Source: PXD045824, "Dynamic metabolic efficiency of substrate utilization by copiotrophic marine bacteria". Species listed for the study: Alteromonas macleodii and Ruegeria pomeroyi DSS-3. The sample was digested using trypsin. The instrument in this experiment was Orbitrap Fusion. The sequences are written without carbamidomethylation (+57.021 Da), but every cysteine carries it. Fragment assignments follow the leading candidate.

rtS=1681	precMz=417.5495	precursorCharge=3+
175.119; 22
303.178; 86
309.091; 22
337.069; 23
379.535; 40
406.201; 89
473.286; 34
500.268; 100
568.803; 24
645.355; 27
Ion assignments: 175.119 y1 | 303.178 y3 | 379.535 y11^3+ | 473.286 y5 | 500.268 y10^2+ | 568.803 y11^2+
Candidates:
- NHRPEGSGLAGR (very likely, 90%)
Modified residues: none; Formula: C50H83N21O17; Calculated monoisotopic mass: 1249.6276 Da; Intensity explained: 65%; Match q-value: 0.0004; Source protein: Transcriptional regulator, LysR family (SPO1299, Q5LTW3); Residues: 144-155; Protein's organism: Ruegeria pomeroyi; Precursor neutral mass: 1249.627 Da